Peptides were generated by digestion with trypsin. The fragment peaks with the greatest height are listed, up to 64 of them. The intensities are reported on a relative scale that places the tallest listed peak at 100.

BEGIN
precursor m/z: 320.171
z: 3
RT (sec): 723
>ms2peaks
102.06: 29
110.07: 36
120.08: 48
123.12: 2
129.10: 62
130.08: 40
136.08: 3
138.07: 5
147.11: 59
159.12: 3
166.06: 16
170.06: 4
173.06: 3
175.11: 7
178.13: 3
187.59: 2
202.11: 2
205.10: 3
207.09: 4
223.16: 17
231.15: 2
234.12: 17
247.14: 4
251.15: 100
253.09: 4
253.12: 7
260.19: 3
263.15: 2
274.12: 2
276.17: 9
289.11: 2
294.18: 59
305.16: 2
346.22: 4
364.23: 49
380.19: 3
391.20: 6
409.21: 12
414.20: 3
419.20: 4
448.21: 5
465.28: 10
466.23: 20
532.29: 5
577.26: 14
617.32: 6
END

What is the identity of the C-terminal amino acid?
Lysine (K).

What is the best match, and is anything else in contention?
LHLEGDFK (prob. 0.99)

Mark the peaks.
  110.07 H immonium
  120.08 F immonium
  147.11 y1
  173.06 internal GD
  223.16 a2
  247.14 b4^2
  251.15 b2
  276.17 y2-18
  294.18 y2
  346.22 b3-18
  364.23 b3
  380.19 internal HLE
  391.20 y3-18
  409.21 y3
  414.20 y7-18^2
  448.21 y4-18
  466.23 y4
  532.29 b5-18
  577.26 y5-18

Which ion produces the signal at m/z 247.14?
m/z 247.14 = b4^2; the first 4 residues (LHLE), charge 2+.

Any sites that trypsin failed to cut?
None present.